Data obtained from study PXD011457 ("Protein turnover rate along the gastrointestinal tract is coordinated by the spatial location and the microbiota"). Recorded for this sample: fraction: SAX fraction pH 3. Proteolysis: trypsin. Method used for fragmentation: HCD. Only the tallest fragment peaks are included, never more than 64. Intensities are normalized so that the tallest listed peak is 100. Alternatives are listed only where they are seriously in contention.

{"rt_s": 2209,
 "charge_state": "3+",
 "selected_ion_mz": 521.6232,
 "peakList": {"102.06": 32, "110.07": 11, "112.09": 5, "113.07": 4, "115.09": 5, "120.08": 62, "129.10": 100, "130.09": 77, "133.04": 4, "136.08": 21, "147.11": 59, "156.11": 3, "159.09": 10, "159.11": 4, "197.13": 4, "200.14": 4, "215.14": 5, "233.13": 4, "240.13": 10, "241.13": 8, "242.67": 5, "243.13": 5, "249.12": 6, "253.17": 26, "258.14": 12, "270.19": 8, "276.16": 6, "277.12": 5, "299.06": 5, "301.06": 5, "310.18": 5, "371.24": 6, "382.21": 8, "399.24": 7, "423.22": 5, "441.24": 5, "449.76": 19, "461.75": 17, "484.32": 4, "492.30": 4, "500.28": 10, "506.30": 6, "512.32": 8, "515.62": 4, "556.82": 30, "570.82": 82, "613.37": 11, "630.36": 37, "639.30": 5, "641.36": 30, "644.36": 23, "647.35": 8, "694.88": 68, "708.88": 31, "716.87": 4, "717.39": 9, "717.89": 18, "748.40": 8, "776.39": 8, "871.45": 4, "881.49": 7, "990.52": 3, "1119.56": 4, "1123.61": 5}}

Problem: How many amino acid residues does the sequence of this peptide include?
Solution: Number of residues: 12.

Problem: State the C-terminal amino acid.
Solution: Lysine (K)

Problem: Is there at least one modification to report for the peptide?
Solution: No, none.

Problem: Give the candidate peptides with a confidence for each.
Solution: IRELETRLEFEK (very high, 99%)

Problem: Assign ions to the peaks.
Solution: 129.10: y1-H2O, 570.82: b9 2+, 130.09: y1-NH3, 120.08: immonium F, 147.11: y1, 102.06: immonium E, 708.88: b11 2+, 641.36: b5, 253.17: b2-NH3, 644.36: b10 2+, 449.76: b7 2+, 461.75: y7 2+, 258.14: y2-H2O, 613.37: a5, 500.28: int LETR, 270.19: b2, 512.32: b4, 382.21: b3-NH3, 399.24: b3, 881.49: b7-NH3, 371.24: a3, 249.12: int EF-CO, 276.16: y2, 506.30: b8 2+, 215.14: int EL-CO, 277.12: int EF, 1123.61: b9-NH3, 112.09: immonium R-NH3, 423.22: y3, 243.13: int EL, 441.24: b7-NH3 2+, 484.32: a4, 716.87: y11-NH3 2+, 515.62: prec-H2O 3+

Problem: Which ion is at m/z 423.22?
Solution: mz=423.22; ion=y3; description=the last 3 residues (FEK), charge 1+

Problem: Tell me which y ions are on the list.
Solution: y1, y2, y3 and y7.